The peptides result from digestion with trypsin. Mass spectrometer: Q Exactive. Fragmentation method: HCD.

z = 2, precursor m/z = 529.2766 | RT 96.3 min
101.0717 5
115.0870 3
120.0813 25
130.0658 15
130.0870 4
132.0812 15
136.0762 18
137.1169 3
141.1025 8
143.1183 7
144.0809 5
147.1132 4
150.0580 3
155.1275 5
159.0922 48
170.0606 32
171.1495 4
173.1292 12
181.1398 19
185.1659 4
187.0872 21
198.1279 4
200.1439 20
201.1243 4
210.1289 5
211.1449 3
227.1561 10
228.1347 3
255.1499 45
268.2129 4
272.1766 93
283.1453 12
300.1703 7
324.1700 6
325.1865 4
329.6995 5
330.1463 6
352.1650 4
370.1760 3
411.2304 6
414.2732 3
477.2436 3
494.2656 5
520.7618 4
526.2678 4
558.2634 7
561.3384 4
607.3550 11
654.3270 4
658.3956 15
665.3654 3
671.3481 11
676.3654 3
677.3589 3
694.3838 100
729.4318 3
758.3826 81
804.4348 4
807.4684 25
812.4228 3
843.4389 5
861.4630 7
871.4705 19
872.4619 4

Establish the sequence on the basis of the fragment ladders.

Precursor (2+) at m/z 529.2766: neutral mass 1056.539 Da.

y-ion series, C-terminus onward, starting at 19.018 (water plus a proton):
y1 181.1398: +162.1220 = R(+6.02)
y3 411.2304: +230.0906 = a gap that fits E + T, or M + V (order open)
y4 558.2634: +147.0330 = M(+15.99)
y5 671.3481: +113.0847 = L/I
y6 758.3826: +87.0345 = S
y7 871.4705: +113.0879 = L/I
How far from the last y ion to MH+? 186.08 = W

From these steps alone: WLSLM(ox)[230.0906]R(+6). L = Leu or Ile.

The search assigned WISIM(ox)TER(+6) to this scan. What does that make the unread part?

Gap 230.0906 -> TE (230.090)
Its calculated mass is 1056.537 Da, and the precursor gives 1056.539.

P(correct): 99%
Matched peaks: 159.0922 -> imm. W, 181.1398 -> y1+, 272.1766 -> a2+, 300.1703 -> b2+, 411.2304 -> y3+, 494.2656 -> y4-CH4SO+, 520.7618 -> p-NH3++, 558.2634 -> y4+, 607.3550 -> y5-CH4SO+, 654.3270 -> y5-NH3+, 671.3481 -> y5+, 694.3838 -> y6-CH4SO+, 758.3826 -> y6+, 807.4684 -> y7-CH4SO+, 871.4705 -> y7+